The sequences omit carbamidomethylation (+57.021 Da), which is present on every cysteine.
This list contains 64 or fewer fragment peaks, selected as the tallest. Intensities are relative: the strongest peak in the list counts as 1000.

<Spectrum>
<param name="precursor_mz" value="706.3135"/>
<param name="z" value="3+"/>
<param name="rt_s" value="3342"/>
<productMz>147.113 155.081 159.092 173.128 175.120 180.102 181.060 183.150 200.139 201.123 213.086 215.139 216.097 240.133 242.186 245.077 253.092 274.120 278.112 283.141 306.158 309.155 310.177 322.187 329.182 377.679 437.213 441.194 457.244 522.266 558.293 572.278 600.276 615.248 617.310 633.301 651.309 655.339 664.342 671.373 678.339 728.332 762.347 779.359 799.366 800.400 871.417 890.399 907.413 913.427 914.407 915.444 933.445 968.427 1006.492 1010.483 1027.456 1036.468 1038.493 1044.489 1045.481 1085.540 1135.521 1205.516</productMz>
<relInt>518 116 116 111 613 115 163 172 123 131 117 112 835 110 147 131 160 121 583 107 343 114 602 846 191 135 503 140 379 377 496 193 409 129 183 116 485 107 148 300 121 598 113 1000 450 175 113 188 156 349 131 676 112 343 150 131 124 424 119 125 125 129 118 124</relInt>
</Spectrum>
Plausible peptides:
- ALHDYQANCEDELTFYK (prob. 99%)
Modified residues: only the fixed ones; Calculated mass: 2115.9208 Da; Precursor error: -1.0 ppm; Bonds covered: 13 of 16; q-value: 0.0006; Source protein: phosphoinositide phospholipase C (DPMN_174369, A0A9D4E664); Residues: 273-289; Taxon: Dreissena polymorpha
Assignments: 147.113 -> y1, 310.177 -> y2, 322.187 -> b3, 437.213 -> b4, 457.244 -> y3, 558.293 -> y4, 572.278 -> a5, 600.276 -> b5, 671.373 -> y5, 728.332 -> b6, 799.366 -> b7, 913.427 -> b8, 915.444 -> y7, 1027.456 -> y8-NH3, 1044.489 -> y8

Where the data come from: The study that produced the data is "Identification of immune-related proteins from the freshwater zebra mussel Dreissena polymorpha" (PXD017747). Species of origin: Dreissena polymorpha. Proteolysis: trypsin. Instrument of acquisition: Q Exactive HF.